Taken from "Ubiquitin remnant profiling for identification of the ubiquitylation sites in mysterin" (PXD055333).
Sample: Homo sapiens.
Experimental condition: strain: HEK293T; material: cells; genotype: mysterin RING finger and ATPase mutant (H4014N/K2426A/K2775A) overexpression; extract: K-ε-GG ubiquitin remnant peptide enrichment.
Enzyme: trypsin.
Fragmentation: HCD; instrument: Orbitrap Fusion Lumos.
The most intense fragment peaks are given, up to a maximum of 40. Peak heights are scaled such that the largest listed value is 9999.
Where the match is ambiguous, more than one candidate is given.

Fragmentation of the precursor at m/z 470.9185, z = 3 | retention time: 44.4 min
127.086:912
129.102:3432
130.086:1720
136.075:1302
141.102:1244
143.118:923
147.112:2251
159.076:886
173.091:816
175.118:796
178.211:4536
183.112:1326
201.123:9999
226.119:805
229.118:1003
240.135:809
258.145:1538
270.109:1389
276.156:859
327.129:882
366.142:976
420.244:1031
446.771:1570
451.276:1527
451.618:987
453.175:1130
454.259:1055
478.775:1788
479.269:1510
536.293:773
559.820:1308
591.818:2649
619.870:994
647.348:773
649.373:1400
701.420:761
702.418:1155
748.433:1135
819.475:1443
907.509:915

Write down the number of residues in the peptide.
Length: 11 residues.

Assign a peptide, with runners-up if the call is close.
DLPEHAVLK(gg)M(ox)K (confidence 0.99)

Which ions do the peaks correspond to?
201.123	a2+
129.102	y1-H2O+
591.818	y9++
147.112	y1+
478.775	y7++
130.086	y1-NH3+
446.771	y7-CH4SO++
819.475	y6+
649.373	y4+
559.820	y9-CH4SO++
748.433	y5+
229.118	b2+
647.348	internal PEHAVL
536.293	y3+

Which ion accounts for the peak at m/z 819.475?
m/z 819.475, ion y6+, the last 6 residues (AVLKMK), charge 1+.

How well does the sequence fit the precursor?
From the calculated m/z, 470.9185, an error of 0.0 ppm follows.

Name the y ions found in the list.
y1, y3, y4, y5, y6, y7 and y9.